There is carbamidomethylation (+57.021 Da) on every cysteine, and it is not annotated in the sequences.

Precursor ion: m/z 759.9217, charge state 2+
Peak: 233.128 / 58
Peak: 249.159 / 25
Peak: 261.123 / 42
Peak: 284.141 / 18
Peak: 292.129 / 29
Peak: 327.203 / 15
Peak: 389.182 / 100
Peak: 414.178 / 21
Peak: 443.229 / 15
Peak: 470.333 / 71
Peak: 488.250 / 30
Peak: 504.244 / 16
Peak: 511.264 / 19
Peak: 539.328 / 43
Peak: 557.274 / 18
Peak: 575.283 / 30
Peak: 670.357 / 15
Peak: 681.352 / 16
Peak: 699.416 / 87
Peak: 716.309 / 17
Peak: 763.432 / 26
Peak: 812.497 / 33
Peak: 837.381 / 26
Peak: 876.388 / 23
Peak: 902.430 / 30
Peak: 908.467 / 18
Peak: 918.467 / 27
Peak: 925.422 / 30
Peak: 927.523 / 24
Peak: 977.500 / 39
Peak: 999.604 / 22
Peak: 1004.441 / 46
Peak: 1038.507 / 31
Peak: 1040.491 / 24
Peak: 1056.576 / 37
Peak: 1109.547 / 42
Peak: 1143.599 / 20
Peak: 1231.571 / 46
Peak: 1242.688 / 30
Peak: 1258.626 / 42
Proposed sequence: YINEDTTIVPLIK
Confidence: 90%
Next best: none
Modifications: none; Elemental formula: C70H115N15O22; Calculated monoisotopic mass: 1517.8341 Da; Share of listed intensity explained: 11%; Bond coverage: 3 of 12; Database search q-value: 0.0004; Measured neutral mass: 1517.829 Da
Fragment matches:
Peak: 233.128 / 58 unassigned
Peak: 249.159 / 25 a2+
Peak: 261.123 / 42 unassigned
Peak: 284.141 / 18 unassigned
Peak: 292.129 / 29 unassigned
Peak: 327.203 / 15 unassigned
Peak: 389.182 / 100 unassigned
Peak: 414.178 / 21 unassigned
Peak: 443.229 / 15 unassigned
Peak: 470.333 / 71 y4+
Peak: 488.250 / 30 unassigned
Peak: 504.244 / 16 unassigned
Peak: 511.264 / 19 unassigned
Peak: 539.328 / 43 unassigned
Peak: 557.274 / 18 unassigned
Peak: 575.283 / 30 unassigned
Peak: 670.357 / 15 unassigned
Peak: 681.352 / 16 unassigned
Peak: 699.416 / 87 unassigned
Peak: 716.309 / 17 unassigned
Peak: 763.432 / 26 unassigned
Peak: 812.497 / 33 unassigned
Peak: 837.381 / 26 unassigned
Peak: 876.388 / 23 unassigned
Peak: 902.430 / 30 unassigned
Peak: 908.467 / 18 unassigned
Peak: 918.467 / 27 unassigned
Peak: 925.422 / 30 unassigned
Peak: 927.523 / 24 unassigned
Peak: 977.500 / 39 unassigned
Peak: 999.604 / 22 y9+
Peak: 1004.441 / 46 unassigned
Peak: 1038.507 / 31 unassigned
Peak: 1040.491 / 24 unassigned
Peak: 1056.576 / 37 unassigned
Peak: 1109.547 / 42 unassigned
Peak: 1143.599 / 20 unassigned
Peak: 1231.571 / 46 unassigned
Peak: 1242.688 / 30 y11+
Peak: 1258.626 / 42 unassigned

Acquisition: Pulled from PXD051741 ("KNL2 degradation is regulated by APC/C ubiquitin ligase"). The sample analysed here came from Arabidopsis thaliana. Experimental condition: extract: IgG bead affinity purification, in-gel tryptic digest. Cleavage enzyme: trypsin. The peptides were measured on maXis.